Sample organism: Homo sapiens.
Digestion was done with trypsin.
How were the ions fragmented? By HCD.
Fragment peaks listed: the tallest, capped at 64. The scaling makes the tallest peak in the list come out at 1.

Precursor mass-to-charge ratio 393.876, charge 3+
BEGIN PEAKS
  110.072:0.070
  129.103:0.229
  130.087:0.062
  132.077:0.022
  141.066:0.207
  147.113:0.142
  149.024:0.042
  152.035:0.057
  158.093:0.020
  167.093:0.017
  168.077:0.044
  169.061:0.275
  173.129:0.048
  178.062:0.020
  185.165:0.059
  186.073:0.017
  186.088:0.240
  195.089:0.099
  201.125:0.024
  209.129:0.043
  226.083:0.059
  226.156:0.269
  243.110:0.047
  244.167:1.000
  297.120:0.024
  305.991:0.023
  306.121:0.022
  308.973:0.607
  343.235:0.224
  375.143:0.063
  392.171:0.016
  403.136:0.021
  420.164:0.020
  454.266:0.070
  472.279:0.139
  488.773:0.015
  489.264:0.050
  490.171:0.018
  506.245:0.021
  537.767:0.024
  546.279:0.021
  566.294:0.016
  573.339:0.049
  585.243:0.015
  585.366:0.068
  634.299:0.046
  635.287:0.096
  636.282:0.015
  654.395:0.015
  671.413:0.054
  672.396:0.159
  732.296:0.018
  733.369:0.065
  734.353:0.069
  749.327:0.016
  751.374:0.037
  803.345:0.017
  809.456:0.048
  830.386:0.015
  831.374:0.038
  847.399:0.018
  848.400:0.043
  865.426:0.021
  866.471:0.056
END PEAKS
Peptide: ANQGHSLQ[+0.9840]VPK, probability 99%
Theoretical neutral mass: 1178.6044 Da; Matched intensity: 62%; Source protein: tRNA 2'-phosphotransferase 1 (TRPT1, Q86TN4); Residues: 102-112; Order not fixed by the main ion series: A1-N2
What each peak is:
mz,ion
244.167,y2
169.061,b2-NH3
226.156,y2-H2O
186.088,b2
129.103,y1-H2O
343.235,y3
672.396,y6
147.113,y1
472.279,y4
195.089,int. GH
454.266,y4-H2O
110.072,Imm-H
585.366,y5
130.087,y1-NH3
866.471,y8
809.456,y7
173.129,int. SL-CO
243.110,int. NQ
168.077,b2-H2O
201.125,int. SL
297.120,b3-NH3
546.279,y10-NH3 2+
158.093,a2
167.093,int. GH-CO